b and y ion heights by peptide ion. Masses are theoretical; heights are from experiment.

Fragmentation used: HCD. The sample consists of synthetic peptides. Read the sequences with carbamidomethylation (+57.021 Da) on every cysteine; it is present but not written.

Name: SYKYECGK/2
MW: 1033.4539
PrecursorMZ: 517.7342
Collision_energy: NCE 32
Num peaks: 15
147.113 8 y1
204.134 8 y2
251.103 10 b2
364.165 31 y3
379.198 2 b3
392.687 48 y6^2+
474.218 17 y7^2+
493.208 22 y4
542.261 7 b4
656.271 100 y5
671.304 3 b5
784.366 76 y6
831.334 2 b6
888.356 2 b7
947.429 2 y7

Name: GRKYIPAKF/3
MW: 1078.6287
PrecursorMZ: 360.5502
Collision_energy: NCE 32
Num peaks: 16
166.086 22 y1
183.113 1 y3^2+
214.130 18 b2
231.639 33 y4^2+
253.148 26 b4^2+
288.181 1 y5^2+
294.181 100 y2
309.690 6 b5^2+
342.225 58 b3
358.216 2 b6^2+
365.218 40 y3
462.271 74 y4
505.288 71 b4
575.355 2 y5
618.372 16 b5
786.462 7 b7

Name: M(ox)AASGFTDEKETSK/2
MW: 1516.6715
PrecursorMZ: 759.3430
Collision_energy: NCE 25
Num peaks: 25
147.113 8 y1
219.080 91 b2
234.145 10 y2
290.117 51 b3
335.193 20 y3
377.149 18 b4
434.170 8 b5
464.235 12 y4
581.239 8 b6
592.330 11 y5
614.788 17 y11^2+
650.307 54 y12^2+
682.286 5 b7
685.825 10 y13^2+
721.373 17 y6
797.313 6 b8
836.400 19 y7
926.356 5 b9
937.447 32 y8
1084.516 17 y9
1141.537 57 y10
1183.494 10 b11
1228.569 100 y11
1299.606 43 y12
1370.643 6 y13

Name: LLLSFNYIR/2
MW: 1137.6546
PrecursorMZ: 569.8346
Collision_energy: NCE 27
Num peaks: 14
175.119 4 y1
227.175 72 b2
288.203 2 y2
340.259 6 b3
356.692 2 y5^2+
427.292 2 b4
451.266 3 y3
456.751 9 y7^2+
513.293 2 y8^2+
565.309 11 y4
712.378 23 y5
799.410 72 y6
912.494 100 y7
1025.578 7 y8

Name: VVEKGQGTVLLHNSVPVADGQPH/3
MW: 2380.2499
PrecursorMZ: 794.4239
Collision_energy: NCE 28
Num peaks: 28
156.077 51 y1
199.144 20 b2
253.130 100 y2
328.187 5 b3
410.701 5 y8^2+
438.210 20 y4
456.282 5 b4
553.237 5 y5
624.274 10 y6
629.302 15 y12^2+
631.367 12 b12^2+
688.388 20 b13^2+
731.904 32 b14^2+
781.438 29 b15^2+
820.395 85 y8
842.444 5 y16^2+
898.499 5 b9
919.463 7 y9
963.495 29 y19^2+
972.531 7 b19^2+
1006.495 15 y10
1011.583 7 b10
1027.542 5 y20^2+
1065.071 15 b21^2+
1092.064 5 y21^2+
1120.538 17 y11
1124.667 15 b11
1257.597 5 y12

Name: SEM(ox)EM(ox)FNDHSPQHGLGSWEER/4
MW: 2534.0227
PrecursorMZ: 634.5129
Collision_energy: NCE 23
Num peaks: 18
217.082 30 b2
304.162 6 y2
364.117 3 b3
507.239 3 y13^3+
534.870 3 b13^3+
535.754 3 y9^2+
553.877 6 b14^3+
583.596 4 y15^3+
591.572 4 b15^3+
632.619 7 y16^3+
648.310 6 y11^2+
681.631 10 y17^3+
691.826 4 y12^2+
724.645 29 y18^3+
763.337 11 y6
773.657 100 y19^3+
876.421 3 y7
933.442 4 y8

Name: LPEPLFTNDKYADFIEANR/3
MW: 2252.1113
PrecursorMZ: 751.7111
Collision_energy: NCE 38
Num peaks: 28
175.119 21 y1
211.144 100 b2
245.124 2 y4^2+
289.162 7 y2
340.187 18 b3
360.199 42 y3
437.239 9 b4
489.242 46 y4
550.324 4 b5
602.326 36 y5
613.812 6 y10^2+
671.325 5 y11^2+
697.392 2 b6
728.347 4 y12^2+
749.394 93 y6
778.871 9 y13^2+
852.405 15 y14^2+
864.421 59 y7
908.947 9 y15^2+
935.458 88 y8
957.473 27 y16^2+
1027.510 2 b9
1098.521 76 y9
1226.616 22 y10
1341.643 10 y11
1455.686 8 y12
1556.734 9 y13
1703.802 2 y14

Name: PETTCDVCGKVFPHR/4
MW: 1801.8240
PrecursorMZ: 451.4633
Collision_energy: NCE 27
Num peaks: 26
175.119 9 y1
205.119 10 y3^2+
227.103 11 b2
278.653 1 y4^2+
312.178 8 y2
328.150 8 b3
334.176 4 y8^3+
367.199 7 y9^3+
409.231 49 y3
420.746 15 y7^2+
429.198 11 b4
458.885 4 y11^3+
492.568 3 y12^3+
500.761 100 y8^2+
550.295 20 y9^2+
556.299 24 y4
589.229 4 b5
607.809 26 y10^2+
624.273 11 b11^2+
655.367 19 y5
687.824 18 y11^2+
704.256 43 b6
738.348 7 y12^2+
783.462 2 y6
803.324 4 b7
840.484 5 y7

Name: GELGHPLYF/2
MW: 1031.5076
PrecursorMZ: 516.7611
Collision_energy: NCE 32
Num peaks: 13
166.086 100 y1
187.071 46 b2
300.155 4 b3
329.150 49 y2
352.690 2 b7^2+
442.234 2 y3
494.236 45 b5
539.286 44 y4
591.289 16 b6
704.373 64 b7
733.367 13 y6
846.451 36 y7
867.436 38 b8

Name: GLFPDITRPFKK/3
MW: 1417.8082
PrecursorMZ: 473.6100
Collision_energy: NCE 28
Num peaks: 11
147.113 4 y1
171.113 10 b2
318.181 3 b3
445.285 4 y7^2+
502.798 6 y8^2+
519.329 2 y4
551.324 100 y9^2+
624.859 62 y10^2+
776.478 3 y6
889.562 2 y7
1004.589 3 y8

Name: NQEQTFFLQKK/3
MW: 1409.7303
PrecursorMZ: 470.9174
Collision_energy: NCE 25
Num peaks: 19
147.113 9 y1
243.109 25 b2
258.679 9 y4^2+
275.208 6 y2
332.213 16 y5^2+
372.151 2 b3
403.266 10 y3
405.747 15 y6^2+
456.271 31 y7^2+
500.210 6 b4
516.350 27 y4
520.300 55 y8^2+
584.822 100 y9^2+
601.258 12 b5
648.851 22 y10^2+
663.419 44 y5
748.326 2 b6
810.487 10 y6
911.535 7 y7

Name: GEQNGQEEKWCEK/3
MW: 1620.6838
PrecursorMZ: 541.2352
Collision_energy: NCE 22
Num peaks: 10
187.071 32 b2
315.130 8 b3
429.173 2 b4
440.205 2 y6^2+
504.726 2 y7^2+
568.756 1 y8^2+
597.266 21 y9^2+
622.265 1 y4
654.288 51 y10^2+
718.317 100 y11^2+